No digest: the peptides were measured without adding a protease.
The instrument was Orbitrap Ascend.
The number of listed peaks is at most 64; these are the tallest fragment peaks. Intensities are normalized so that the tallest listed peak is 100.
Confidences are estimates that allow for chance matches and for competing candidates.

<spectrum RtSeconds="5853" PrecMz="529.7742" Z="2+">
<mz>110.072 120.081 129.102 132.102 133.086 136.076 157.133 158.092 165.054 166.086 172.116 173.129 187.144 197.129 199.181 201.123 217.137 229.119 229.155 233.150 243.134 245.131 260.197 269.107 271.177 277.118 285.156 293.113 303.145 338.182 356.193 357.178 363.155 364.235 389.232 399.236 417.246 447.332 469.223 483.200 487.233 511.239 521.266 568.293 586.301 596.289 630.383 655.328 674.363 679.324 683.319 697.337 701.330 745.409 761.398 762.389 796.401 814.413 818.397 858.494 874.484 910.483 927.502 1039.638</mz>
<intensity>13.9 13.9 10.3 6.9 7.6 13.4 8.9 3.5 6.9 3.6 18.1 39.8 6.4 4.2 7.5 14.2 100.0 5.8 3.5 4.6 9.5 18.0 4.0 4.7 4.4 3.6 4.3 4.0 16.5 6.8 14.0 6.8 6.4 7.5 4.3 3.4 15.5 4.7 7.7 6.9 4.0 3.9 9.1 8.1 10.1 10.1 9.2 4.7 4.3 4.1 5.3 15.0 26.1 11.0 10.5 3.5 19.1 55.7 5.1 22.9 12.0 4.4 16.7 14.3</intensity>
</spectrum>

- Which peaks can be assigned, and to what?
  356.193 y3, 487.233 y4, 586.301 y5, 701.330 y6, 814.413 y7, 927.502 y8, 245.131 b2, 201.123 y2-18, 338.182 y3-18, 469.223 y4-18, 568.293 y5-18, 683.319 y6-18, 796.401 y7-18, 217.137 a2, 229.119 internal LD, 269.107 internal MH, 483.200 internal DVMH, 110.072 imm(H)

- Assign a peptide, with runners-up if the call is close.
  MLLDVMHTV
Confidence: 99%

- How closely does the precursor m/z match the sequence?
  The m/z calculates to 529.7723, so the error is +3.6 ppm.

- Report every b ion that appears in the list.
  b2.